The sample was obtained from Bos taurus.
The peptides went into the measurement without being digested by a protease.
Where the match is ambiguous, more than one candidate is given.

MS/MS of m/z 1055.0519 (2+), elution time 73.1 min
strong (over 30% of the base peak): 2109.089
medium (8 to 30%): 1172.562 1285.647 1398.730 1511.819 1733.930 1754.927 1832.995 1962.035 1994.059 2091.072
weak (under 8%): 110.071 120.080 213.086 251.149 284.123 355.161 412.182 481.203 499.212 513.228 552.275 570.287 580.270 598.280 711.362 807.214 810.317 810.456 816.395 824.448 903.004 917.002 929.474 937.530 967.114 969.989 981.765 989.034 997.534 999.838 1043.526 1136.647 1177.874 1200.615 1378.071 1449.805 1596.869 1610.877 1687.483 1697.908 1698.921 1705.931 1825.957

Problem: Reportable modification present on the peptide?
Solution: No, none to report.

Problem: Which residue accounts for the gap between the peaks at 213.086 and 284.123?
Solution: Observed difference: 71.037. Matching residue: alanine (A). Residue mass: 71.037.

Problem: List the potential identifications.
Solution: DPAAGSVILLENLRFHVEE, probability 99%

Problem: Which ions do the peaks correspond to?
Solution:
  2109.089 prec
  1994.059 y18
  1398.730 y11
  1511.819 y12
  1285.647 y10
  1754.927 y15
  1733.930 b16
  1172.562 y9
  1962.035 b18
  1832.995 b17
  580.270 b7-18
  711.362 b8
  1043.526 y8
  1825.957 y16
  598.280 b7
  284.123 b3
  1610.877 y13
  1705.931 a16
  824.448 b9
  499.212 b6
  937.530 b10
  1449.805 b14
  355.161 b4
  412.182 b5
  816.395 y6
  481.203 b6-18
  997.534 y18^2
  1698.921 y14+i
  1596.869 b15
  110.071 imm(H)
  213.086 b2
  1697.908 y14
  929.474 y7
  513.228 y4
  120.080 imm(F)
  570.287 a7
  917.002 b17^2

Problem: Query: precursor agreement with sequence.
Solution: The mass error is -0.5 ppm, as the calculated m/z is 1055.0524.

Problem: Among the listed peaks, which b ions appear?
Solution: b2, b3, b4, b5, b6, b7, b8, b9, b10, b14, b15, b16, b17 and b18.

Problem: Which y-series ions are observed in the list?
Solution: y4, y6, y7, y8, y9, y10, y11, y12, y13, y14, y15, y16 and y18.